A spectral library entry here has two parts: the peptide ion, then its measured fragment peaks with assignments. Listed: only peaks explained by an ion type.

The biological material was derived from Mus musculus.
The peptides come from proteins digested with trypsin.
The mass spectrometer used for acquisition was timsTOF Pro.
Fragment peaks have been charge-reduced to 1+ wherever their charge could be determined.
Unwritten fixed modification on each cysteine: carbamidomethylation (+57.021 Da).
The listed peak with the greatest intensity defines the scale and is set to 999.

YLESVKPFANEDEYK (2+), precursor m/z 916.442
277.15,35 b2
310.17,38 y2
406.20,78 b3
439.22,25 y3
475.21,117 b4-H2O
493.23,145 b4
574.28,49 b5-H2O
683.29,48 y5
704.84,31 y12-H2O 2+
769.86,29 y13-NH3 2+
1112.50,138 y9
1223.56,33 y10-NH3
1240.59,42 y10
1426.69,110 y12
1831.88,999 precursor
Match probability: 0.99